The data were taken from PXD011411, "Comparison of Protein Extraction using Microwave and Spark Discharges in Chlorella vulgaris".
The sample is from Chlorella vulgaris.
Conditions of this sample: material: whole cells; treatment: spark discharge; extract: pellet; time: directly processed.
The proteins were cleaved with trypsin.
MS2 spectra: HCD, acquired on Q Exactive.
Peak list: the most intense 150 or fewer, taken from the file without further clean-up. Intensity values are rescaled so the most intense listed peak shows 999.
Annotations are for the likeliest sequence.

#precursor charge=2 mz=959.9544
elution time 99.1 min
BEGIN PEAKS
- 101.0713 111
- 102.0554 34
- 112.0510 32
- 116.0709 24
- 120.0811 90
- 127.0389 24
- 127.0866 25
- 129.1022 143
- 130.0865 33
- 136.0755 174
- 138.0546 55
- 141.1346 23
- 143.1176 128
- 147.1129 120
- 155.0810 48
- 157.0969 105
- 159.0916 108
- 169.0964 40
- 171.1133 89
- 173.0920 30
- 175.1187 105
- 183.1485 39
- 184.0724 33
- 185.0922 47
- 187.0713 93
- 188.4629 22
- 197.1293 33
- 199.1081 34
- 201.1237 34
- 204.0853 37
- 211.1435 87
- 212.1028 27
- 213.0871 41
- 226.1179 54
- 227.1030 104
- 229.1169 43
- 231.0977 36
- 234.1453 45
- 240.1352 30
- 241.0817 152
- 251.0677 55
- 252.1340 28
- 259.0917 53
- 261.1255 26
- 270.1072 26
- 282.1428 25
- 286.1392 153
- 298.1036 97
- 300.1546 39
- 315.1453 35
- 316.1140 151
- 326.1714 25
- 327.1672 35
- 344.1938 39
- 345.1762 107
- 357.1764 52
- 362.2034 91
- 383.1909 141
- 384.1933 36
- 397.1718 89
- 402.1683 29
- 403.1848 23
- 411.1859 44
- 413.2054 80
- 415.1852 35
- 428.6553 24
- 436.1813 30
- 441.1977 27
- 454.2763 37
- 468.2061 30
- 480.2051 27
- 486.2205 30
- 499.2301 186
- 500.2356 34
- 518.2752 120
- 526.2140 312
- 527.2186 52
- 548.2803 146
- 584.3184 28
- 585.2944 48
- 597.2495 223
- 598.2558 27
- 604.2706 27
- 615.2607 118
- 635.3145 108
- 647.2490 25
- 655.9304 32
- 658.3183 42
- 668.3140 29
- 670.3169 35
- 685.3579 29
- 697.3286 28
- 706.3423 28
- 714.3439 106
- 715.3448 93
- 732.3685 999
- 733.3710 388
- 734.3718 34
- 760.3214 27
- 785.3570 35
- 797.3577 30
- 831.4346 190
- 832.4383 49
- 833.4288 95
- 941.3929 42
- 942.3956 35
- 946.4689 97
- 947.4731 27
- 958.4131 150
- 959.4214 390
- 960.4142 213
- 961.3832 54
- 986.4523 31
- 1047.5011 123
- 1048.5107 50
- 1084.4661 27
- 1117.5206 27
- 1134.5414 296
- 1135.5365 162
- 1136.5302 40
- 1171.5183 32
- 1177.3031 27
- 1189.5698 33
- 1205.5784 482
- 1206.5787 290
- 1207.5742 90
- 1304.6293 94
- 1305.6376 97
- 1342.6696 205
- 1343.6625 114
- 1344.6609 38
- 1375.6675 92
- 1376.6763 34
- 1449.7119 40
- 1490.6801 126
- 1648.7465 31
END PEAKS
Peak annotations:
- y1, 147.11
- y2, 234.15
- y3, 362.20
- y4, 548.28
- y5, 635.31
- y6, 732.37
- y7, 831.43
- y8, 946.47
- y9, 1047.50
- y10, 1134.54
- y11, 1205.58
- y12, 1304.63
- y13, 1375.67
- b2, 259.09
- b3, 316.11
- b6, 615.26
- b8, 785.36
- y1-H2O, 129.10
- y1-NH3, 130.09
- y3-H2O, 344.19
- y3-NH3, 345.18
- y10-NH3, 1117.52
- b2-H2O, 241.08
- b3-H2O, 298.10
- b4-H2O, 411.19
- b5-H2O, 526.21
- b6-H2O, 597.25
- a1, 102.06
- a2, 231.10
- GL-CO internal, 143.12
- PS-CO internal, 157.10
- GL internal, 171.11
- PS internal, 185.09
- EG internal, 187.07
- VP internal, 197.13
- LD-CO internal, 201.12
- LD internal, 229.12
- EGL-H2O internal, 282.14
- GLD internal, 286.14
- EGL internal, 300.15
- WQ internal, 315.15
- GLDA internal, 357.18
- STDV internal, 403.18
- TDVP internal, 413.21
- EGLD internal, 415.19
- PSWQ internal, 499.23
- imm(Q), 101.07
- imm(W), 159.09
- PSWQ internal M+1, 500.24
- b5-H2O M+1, 527.22
- b6-H2O M+1, 598.26
- y6 M+1, 733.37
- y6 M+2, 734.37
- y7 M+1, 832.44
- y8 M+1, 947.47
- y9 M+1, 1048.51
- y10 M+1, 1135.54
- y10 M+2, 1136.53
- y11 M+1, 1206.58
- y11 M+2, 1207.57
- y12 M+1, 1305.64
- y13 M+1, 1376.68
Proposed peptide: EEGLDAVASTDVPSWQSK
Conf.: 0.99
Competing matches: none close
Molecular formula: C82H127N21O32
Calculated mass: 1917.8956 Da
Error: -0.7 ppm
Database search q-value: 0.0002
From protein: Limiting CO2-inducible protein B/C beta carbonyic anhydrase domain-containing protein (D9Q98_008922, A0A9D4YT60)
Residues: 435-452
Taxon: Chlorella vulgaris